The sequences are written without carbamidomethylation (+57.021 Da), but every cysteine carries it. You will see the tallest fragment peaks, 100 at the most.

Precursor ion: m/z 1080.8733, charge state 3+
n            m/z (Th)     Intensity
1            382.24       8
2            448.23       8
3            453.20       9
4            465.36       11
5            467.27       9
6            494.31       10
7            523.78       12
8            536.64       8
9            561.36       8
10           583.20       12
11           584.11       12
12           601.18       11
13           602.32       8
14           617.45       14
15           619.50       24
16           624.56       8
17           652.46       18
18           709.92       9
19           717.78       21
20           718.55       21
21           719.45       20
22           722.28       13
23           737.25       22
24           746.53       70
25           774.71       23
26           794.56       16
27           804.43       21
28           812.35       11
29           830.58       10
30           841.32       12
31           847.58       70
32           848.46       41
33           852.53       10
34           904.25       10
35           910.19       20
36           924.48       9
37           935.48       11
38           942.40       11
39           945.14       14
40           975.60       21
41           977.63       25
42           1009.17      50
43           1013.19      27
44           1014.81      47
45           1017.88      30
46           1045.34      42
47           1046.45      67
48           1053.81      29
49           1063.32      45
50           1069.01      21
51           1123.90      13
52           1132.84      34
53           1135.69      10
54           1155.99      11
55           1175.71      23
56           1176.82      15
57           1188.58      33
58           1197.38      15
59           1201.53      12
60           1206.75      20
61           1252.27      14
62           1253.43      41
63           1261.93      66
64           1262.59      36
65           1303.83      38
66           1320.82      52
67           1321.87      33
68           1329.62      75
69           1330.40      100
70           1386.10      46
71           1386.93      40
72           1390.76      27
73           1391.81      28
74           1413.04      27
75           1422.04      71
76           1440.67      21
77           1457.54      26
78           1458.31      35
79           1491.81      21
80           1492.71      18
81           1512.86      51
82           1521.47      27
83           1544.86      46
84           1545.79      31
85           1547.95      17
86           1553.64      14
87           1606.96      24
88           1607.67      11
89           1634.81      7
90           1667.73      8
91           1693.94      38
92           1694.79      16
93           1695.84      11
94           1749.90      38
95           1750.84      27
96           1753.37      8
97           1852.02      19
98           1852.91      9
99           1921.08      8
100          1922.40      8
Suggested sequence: AQQAAIK(+8)EEASANNLSDTSQEAQEVQEAK(+8)K(+8) (confidence 99%)
Modified residues: a heavy SILAC label on K7, a heavy SILAC label on K29 and a heavy SILAC label on K30
Monoisotopic mass: 3239.5968 Da
Mass error: +0.4 ppm
Intensity explained: 53%
Backbone bonds with an ion: 24 of 29
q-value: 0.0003
Protein: Uncharacterized protein (NWMN_1631, A0A0H3KH29)
Protein positions: 208-237
Species: Staphylococcus aureus
Residues the ladder does not order: A1-Q2, A10-S11, Q26-E27, A28-K30
Peak labels:
m/z 619.50: y5
m/z 718.55: y6 +V
m/z 847.58: y7 +E
m/z 975.60: y8 +Q
m/z 1046.45: y9 +A
m/z 1175.71: y10 +E
m/z 1303.83: y11 +Q
m/z 1390.76: y12 +S
m/z 1491.81: y13 +T
m/z 746.53: y13++
m/z 1606.96: y14 +D
m/z 1693.94: y15 +S
m/z 904.25: y16++ +L
m/z 1921.08: y17 +N
m/z 1017.88: y18++ +N
m/z 1053.81: y19++ +A
m/z 1132.84: y21++ +AS
m/z 1197.38: y22++ +E
m/z 1261.93: y23++ +E
m/z 1329.62: y24++ +K(+8)
m/z 1386.10: y25++ +I
m/z 1422.04: y26++ +A
m/z 1457.54: y27++ +A
m/z 1521.47: y28++ +Q
m/z 1014.81: y28+++
m/z 977.63: b9
m/z 1135.69: b11 +AS
m/z 1206.75: b12 +A
m/z 1320.82: b13 +N
m/z 1547.95: b15 +NL
m/z 774.71: b15++
m/z 1634.81: b16 +S
m/z 1749.90: b17 +D
m/z 1440.67: b27++
m/z 382.24: b4-NH3
m/z 453.20: b5-NH3
m/z 830.58: b8-H2O or y7-NH3
m/z 1176.82: y10 13C
m/z 1321.87: b13 13C
m/z 1391.81: y12 13C
m/z 1492.71: y13 13C
m/z 1694.79: y15 13C
m/z 1750.84: b17 13C

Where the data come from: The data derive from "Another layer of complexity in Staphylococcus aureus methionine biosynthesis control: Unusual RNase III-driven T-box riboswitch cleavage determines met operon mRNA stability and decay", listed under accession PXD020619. The biological material was derived from Staphylococcus aureus subsp. aureus str. Newman. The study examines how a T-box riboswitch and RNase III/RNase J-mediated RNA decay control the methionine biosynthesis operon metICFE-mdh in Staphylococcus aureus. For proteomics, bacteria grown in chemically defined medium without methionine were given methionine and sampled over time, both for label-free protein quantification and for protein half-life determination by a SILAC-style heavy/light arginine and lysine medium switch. Experimental condition: strain: Newman; material: cells; medium: chemically defined medium without methionine; treatment: methionine addition after methionine deprivation; dose: 10 mM methionine. Protease for the digest: trypsin. Fragment masses are of low resolution, good to about 0.5 m/z.